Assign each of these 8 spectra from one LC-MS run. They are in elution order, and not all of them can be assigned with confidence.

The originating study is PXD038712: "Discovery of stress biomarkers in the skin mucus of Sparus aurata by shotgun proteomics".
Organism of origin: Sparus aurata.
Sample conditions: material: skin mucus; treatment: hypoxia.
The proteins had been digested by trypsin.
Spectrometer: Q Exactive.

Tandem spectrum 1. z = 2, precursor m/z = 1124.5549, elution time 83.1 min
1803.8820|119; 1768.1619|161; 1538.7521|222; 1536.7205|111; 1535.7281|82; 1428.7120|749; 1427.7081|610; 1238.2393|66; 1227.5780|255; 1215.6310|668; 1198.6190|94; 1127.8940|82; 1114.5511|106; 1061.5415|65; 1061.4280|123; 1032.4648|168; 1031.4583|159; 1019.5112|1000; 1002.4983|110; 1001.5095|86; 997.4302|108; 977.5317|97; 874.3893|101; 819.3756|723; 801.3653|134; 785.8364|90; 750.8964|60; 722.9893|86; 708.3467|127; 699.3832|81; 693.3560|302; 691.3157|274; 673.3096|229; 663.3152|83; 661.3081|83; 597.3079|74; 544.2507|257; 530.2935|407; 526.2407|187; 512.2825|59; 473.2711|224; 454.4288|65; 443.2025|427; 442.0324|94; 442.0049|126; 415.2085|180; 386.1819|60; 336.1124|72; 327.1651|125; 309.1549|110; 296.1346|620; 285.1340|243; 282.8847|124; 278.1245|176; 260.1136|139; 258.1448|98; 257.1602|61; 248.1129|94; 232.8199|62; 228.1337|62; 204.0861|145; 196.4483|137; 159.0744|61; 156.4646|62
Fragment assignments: -
Top candidate: not identified

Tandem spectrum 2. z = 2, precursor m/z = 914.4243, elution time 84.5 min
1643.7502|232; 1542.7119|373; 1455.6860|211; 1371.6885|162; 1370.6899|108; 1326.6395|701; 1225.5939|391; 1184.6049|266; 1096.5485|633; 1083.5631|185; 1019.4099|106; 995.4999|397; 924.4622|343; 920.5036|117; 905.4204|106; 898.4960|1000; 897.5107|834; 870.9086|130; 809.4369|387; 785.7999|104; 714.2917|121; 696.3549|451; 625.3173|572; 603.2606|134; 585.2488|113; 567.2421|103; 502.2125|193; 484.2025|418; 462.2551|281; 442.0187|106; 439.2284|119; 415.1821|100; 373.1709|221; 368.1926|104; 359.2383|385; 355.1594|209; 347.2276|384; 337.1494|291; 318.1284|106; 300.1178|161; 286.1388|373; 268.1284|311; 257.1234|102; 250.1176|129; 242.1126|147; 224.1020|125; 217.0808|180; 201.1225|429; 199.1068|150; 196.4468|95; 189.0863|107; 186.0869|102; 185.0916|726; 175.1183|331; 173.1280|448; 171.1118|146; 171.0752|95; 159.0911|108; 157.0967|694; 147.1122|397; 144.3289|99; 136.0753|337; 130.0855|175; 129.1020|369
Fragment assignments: -
Top candidate: unidentified

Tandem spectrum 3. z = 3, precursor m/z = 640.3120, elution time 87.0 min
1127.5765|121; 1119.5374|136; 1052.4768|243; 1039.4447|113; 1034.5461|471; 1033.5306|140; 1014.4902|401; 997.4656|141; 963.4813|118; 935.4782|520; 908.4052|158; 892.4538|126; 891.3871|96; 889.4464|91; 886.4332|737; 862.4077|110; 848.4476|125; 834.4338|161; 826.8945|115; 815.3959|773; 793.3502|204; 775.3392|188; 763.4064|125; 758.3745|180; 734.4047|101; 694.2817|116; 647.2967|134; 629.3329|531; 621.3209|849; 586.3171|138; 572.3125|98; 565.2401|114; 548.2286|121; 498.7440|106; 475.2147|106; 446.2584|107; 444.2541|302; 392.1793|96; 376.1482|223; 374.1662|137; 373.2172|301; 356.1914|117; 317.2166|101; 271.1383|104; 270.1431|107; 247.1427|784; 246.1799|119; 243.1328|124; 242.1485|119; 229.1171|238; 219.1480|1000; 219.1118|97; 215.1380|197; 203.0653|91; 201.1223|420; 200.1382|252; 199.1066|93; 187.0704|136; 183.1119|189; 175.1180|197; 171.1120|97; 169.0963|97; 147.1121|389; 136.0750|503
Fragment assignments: -
Top candidate: unidentified

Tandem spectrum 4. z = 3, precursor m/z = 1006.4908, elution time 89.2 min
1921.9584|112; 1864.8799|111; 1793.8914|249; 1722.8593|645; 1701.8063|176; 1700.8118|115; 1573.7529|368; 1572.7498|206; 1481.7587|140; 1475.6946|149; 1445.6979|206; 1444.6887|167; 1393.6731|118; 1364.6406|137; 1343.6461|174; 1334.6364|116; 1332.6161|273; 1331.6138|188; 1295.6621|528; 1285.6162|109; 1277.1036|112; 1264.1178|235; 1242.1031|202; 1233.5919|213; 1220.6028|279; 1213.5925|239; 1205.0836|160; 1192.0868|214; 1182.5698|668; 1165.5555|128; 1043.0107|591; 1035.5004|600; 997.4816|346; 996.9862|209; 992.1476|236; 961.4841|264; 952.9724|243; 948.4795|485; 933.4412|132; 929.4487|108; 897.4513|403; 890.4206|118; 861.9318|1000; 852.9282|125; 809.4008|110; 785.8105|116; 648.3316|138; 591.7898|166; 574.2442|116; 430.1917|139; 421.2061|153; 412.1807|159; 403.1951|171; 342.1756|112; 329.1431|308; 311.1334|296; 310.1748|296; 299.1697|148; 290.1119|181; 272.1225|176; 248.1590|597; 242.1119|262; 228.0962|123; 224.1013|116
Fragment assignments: -
Top candidate: unknown

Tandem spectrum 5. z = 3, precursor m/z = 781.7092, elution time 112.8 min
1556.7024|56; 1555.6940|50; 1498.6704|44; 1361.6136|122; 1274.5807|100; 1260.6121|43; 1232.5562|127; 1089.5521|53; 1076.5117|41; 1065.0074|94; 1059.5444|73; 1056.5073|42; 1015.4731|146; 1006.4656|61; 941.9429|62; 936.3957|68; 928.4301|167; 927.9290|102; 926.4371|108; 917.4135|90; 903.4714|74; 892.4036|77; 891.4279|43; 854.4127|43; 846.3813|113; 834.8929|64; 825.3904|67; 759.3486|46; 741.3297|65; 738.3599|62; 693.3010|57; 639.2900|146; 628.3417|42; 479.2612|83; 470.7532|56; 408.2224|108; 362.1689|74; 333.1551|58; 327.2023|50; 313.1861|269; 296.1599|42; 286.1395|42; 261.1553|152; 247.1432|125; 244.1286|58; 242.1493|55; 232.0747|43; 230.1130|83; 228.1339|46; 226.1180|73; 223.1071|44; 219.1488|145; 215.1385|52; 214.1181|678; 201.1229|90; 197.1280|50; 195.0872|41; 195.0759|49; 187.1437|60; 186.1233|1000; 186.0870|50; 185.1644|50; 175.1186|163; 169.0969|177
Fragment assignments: -
Top candidate: no peptide assigned

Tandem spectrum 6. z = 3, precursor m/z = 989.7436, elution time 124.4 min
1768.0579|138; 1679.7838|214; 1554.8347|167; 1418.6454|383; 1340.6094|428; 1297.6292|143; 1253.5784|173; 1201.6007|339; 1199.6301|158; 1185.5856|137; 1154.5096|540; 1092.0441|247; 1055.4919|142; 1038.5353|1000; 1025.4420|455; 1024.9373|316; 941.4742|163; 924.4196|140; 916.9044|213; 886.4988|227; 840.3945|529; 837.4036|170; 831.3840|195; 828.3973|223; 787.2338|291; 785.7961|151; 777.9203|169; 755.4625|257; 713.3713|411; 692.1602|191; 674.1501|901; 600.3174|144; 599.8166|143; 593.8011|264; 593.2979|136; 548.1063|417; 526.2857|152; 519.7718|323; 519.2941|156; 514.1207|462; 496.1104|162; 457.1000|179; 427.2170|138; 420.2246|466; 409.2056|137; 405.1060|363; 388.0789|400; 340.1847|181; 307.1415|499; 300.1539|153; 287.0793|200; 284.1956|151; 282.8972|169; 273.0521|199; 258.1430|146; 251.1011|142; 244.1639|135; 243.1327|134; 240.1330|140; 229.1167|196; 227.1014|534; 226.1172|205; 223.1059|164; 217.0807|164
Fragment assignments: -
Top candidate: no reliable match

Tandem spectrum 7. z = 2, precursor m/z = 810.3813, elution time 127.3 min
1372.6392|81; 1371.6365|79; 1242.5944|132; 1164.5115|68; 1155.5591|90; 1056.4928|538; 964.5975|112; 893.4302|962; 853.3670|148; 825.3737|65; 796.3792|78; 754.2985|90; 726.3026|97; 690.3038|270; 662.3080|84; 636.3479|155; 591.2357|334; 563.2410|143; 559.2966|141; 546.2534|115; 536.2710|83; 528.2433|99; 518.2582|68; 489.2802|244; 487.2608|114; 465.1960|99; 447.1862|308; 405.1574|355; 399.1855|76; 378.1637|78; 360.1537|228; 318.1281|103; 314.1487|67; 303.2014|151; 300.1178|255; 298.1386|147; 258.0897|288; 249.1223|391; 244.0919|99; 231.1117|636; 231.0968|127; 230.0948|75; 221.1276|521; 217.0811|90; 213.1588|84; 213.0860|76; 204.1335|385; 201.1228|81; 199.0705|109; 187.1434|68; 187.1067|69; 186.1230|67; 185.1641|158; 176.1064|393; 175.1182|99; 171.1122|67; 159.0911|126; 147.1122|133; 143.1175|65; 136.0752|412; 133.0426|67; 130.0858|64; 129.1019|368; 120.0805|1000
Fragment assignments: -
Top candidate: no confident match

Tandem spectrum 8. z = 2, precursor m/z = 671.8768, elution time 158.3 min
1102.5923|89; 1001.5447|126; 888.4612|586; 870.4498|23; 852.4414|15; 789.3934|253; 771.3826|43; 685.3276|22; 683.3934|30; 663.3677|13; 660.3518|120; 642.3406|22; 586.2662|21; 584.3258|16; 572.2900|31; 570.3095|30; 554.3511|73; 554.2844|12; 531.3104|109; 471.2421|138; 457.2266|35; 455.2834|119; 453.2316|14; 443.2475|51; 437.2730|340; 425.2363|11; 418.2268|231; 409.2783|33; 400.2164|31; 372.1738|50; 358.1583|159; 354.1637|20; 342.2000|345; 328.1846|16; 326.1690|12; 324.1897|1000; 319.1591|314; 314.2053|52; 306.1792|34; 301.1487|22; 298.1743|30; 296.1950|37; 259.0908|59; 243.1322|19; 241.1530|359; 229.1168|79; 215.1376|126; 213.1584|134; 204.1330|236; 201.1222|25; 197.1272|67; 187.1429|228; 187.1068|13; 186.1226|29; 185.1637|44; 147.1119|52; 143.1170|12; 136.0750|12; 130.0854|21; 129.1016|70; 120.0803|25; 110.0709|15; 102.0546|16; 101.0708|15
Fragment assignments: -
Top candidate: not identified